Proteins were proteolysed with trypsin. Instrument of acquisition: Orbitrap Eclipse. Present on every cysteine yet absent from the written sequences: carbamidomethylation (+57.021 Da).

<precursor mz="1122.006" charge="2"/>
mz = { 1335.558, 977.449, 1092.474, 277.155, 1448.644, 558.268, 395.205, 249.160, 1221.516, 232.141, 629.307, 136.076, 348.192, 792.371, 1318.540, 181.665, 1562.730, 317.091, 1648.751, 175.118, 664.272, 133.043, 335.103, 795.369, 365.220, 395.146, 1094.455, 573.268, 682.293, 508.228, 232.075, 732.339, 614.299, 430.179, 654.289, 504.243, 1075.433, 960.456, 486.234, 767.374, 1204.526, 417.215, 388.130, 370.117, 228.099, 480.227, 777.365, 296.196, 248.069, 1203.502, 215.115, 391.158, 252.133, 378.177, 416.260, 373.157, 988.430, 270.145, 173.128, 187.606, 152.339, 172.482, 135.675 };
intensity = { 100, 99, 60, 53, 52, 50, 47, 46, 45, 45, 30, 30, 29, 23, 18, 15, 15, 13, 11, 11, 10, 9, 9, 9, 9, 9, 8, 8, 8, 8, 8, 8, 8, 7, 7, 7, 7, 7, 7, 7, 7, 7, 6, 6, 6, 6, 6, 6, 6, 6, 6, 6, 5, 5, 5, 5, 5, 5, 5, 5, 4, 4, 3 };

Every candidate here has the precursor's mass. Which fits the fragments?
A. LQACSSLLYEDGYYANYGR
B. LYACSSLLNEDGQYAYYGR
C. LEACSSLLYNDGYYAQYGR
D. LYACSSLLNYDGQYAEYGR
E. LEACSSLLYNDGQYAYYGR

Candidate B.

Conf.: 0.99
Peak labels:
* 1335.558 = y11
* 977.449 = y8
* 1092.474 = y9
* 277.155 = b2
* 1448.644 = y12
* 558.268 = y4
* 395.205 = y3
* 249.160 = a2
* 1221.516 = y10
* 232.141 = y2
* 629.307 = y5
* 136.076 = immonium Y
* 348.192 = b3
* 792.371 = y6
* 1318.540 = y11-NH3
* 317.091 = internal CSS-H2O
* 1648.751 = y14
* 175.118 = y1
* 664.272 = b6-H2O
* 133.043 = immonium C(cam)
* 335.103 = internal CSS
* 795.369 = b7
* 682.293 = b6
* 508.228 = b4
* 232.075 = internal AC
* 654.289 = a6
* 767.374 = a7
* 480.227 = a4
* 777.365 = b7-H2O
* 248.069 = internal CS
* 1203.502 = y10-H2O
* 215.115 = y2-NH3
* 378.177 = y3-NH3